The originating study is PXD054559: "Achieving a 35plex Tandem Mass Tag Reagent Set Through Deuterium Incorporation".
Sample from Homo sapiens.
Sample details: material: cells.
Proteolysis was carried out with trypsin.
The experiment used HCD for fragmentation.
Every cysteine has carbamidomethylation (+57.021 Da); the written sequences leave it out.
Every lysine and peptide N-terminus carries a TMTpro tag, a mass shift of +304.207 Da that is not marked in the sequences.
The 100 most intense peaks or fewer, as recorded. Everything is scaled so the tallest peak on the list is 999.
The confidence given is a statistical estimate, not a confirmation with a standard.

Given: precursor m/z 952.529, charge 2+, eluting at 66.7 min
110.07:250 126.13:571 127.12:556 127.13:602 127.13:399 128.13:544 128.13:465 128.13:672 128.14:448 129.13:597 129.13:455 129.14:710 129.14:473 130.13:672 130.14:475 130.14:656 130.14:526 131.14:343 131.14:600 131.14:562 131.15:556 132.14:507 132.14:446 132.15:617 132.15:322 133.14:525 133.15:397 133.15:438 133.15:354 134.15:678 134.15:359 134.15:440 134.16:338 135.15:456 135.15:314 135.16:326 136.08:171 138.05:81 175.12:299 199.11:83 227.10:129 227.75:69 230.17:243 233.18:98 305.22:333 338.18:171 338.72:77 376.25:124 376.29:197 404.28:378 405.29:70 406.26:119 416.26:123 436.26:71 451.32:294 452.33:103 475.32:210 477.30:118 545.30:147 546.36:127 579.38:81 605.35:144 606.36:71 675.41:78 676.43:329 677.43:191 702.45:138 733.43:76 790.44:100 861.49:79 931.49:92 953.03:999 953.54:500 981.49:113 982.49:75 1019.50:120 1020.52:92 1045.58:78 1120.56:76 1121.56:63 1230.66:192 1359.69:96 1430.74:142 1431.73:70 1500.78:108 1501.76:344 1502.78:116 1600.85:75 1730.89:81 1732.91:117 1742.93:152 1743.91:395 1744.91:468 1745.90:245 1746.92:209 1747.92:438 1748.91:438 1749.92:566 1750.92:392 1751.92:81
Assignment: VAAENALSVAEEQIR
Confidence in the match: 99%
Monoisotopic mass: 1903.0335 Da | Cleavages seen: 8 of 14 | Protein: Golgin subfamily B member 1 (GOLGB1, Q14789) | Location: 3165-3179 | Order not shown by the fragments: N5-L7, S8-E11, Q13-I14
Fragment ions: 175.12 [y1 +R], 416.26 [y3 +QI], 545.30 [y4 +E], 931.49 [y8], 1500.78 [y14], 404.28 [b1 +V], 475.32 [b2 +A], 546.36 [b3 +A], 675.41 [b4 +E], 376.29 [a1], 305.22 [tag ion], 126.13 [tag reporter], 127.12 [tag reporter], 127.13 [tag reporter], 127.13 [tag reporter], 128.13 [tag reporter], 128.13 [tag reporter], 128.13 [tag reporter], 128.14 [tag reporter], 129.13 [tag reporter], 129.13 [tag reporter], 129.14 [tag reporter], 129.14 [tag reporter], 130.13 [tag reporter], 130.14 [tag reporter], 130.14 [tag reporter], 130.14 [tag reporter], 131.14 [tag reporter], 131.14 [tag reporter], 131.14 [tag reporter], 131.15 [tag reporter], 132.14 [tag reporter], 132.14 [tag reporter], 132.15 [tag reporter], 132.15 [tag reporter], 133.14 [tag reporter], 133.15 [tag reporter], 133.15 [tag reporter], 133.15 [tag reporter], 134.15 [tag reporter], 134.15 [tag reporter], 134.15 [tag reporter], 134.16 [tag reporter], 135.15 [tag reporter], 135.15 [tag reporter], 135.16 [tag reporter], 405.29 [b1 iso1]